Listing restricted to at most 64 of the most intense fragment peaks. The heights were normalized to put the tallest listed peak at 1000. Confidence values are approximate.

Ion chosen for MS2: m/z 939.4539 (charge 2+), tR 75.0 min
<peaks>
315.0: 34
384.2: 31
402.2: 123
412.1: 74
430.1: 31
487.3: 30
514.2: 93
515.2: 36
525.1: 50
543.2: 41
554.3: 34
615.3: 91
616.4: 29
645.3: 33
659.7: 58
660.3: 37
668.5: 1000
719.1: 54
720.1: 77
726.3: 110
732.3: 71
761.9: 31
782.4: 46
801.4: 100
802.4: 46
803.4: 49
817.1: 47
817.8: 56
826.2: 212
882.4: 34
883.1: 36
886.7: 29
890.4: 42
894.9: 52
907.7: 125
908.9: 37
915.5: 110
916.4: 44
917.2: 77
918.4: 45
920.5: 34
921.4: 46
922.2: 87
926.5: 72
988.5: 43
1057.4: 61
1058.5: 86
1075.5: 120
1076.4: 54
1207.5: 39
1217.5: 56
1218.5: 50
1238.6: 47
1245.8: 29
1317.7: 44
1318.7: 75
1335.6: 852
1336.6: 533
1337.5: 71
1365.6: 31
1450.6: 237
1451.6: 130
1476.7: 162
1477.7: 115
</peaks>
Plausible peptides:
1. GGISIDPYC[Carbamidomethyl]NWGRPGTK, 99%
Backbone bonds with an ion: 11 of 16; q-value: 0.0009; Protein's organism: Thermaerobacillus caldiproteolyticus; Order not fixed by the main ion series: G12-R13, P14-K17
Fragment annotation:
<peaks>
315.0: 34 [b4+]
384.2: 31 [y4-H2O+]
402.2: 123 [y4+]
412.1: 74 [n/a]
430.1: 31 [n/a]
487.3: 30 [n/a]
514.2: 93 [n/a]
515.2: 36 [n/a]
525.1: 50 [b6-H2O+]
543.2: 41 [b6+]
554.3: 34 [n/a]
615.3: 91 [y6+]
616.4: 29 [y6+ isotope]
645.3: 33 [n/a]
659.7: 58 [n/a]
660.3: 37 [n/a]
668.5: 1000 [y11++]
719.1: 54 [n/a]
720.1: 77 [n/a]
726.3: 110 [n/a]
732.3: 71 [n/a]
761.9: 31 [n/a]
782.4: 46 [y13++]
801.4: 100 [y7+]
802.4: 46 [y7+ isotope]
803.4: 49 [b8+]
817.1: 47 [n/a]
817.8: 56 [n/a]
826.2: 212 [y14++]
882.4: 34 [y15++]
883.1: 36 [n/a]
886.7: 29 [n/a]
890.4: 42 [n/a]
894.9: 52 [n/a]
907.7: 125 [n/a]
908.9: 37 [n/a]
915.5: 110 [y8+]
916.4: 44 [y8+ isotope]
917.2: 77 [n/a]
918.4: 45 [n/a]
920.5: 34 [n/a]
921.4: 46 [n/a]
922.2: 87 [n/a]
926.5: 72 [n/a]
988.5: 43 [n/a]
1057.4: 61 [y9-H2O+]
1058.5: 86 [y9-NH3+]
1075.5: 120 [y9+]
1076.4: 54 [y9+ isotope]
1207.5: 39 [n/a]
1217.5: 56 [n/a]
1218.5: 50 [n/a]
1238.6: 47 [y10+]
1245.8: 29 [n/a]
1317.7: 44 [n/a]
1318.7: 75 [y11-NH3+]
1335.6: 852 [y11+]
1336.6: 533 [y11+ isotope]
1337.5: 71 [n/a]
1365.6: 31 [n/a]
1450.6: 237 [y12+]
1451.6: 130 [y12+ isotope]
1476.7: 162 [b13+]
1477.7: 115 [b13+ isotope]
</peaks>

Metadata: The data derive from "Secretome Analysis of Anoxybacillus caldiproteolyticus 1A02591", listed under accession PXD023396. Species: Thermaerobacillus caldiproteolyticus. The sample: strain: 1A02591; material: culture supernatant (secretome); medium: casein medium (0.3% casein, 0.2% yeast extract, artificial seawater, pH 7.5); time: 12 h growth at 55°C; extract: TCA/acetone precipitated proteins, trypsin digest; genome: JAEILW000000000. enzyme=trypsin. Instrument: LTQ Orbitrap Elite, CID. Low-resolution MS/MS; allow 0.5 m/z on fragment masses.